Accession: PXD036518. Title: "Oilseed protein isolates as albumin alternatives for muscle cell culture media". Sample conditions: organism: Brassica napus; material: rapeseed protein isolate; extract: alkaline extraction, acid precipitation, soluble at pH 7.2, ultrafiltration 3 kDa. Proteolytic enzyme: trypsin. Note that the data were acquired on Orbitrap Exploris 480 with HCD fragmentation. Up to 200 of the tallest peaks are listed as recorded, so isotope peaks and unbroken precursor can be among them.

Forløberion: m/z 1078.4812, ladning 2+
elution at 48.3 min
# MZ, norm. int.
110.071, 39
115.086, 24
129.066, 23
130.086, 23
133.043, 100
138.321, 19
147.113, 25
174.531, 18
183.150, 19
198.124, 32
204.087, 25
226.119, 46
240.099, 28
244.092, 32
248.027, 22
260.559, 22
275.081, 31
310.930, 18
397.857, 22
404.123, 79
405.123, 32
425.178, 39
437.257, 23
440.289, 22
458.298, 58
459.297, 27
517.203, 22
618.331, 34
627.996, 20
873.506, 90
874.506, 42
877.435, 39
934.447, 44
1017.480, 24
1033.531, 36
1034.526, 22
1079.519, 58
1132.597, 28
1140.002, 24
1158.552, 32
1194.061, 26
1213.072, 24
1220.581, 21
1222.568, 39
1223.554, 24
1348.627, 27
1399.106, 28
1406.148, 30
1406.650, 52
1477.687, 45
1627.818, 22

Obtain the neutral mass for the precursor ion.
It comes to 2154.948 Da, via (m/z − 1.00728) × 2.

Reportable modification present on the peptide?
Yes, the following: carbamidomethylation on C1, carbamidomethylation on C11 and carbamidomethylation on C13.

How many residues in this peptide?
The peptide is 17 residues long.

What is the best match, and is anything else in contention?
1. C[+57.0215]NELYQEDQVC[+57.0215]VC[+57.0215]PTLK, 99%

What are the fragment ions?
y1-NH3	130.086
a1	133.043
y1	147.113
b2	275.081
b3	404.123
b3 13C	405.123
y4-H2O	440.289
y4	458.298
y5	618.331
y7	877.435
y11	1348.627

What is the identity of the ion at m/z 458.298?
The peak at m/z 458.298 is the ion y4, which here means the last 4 residues (PTLK), charge 1+.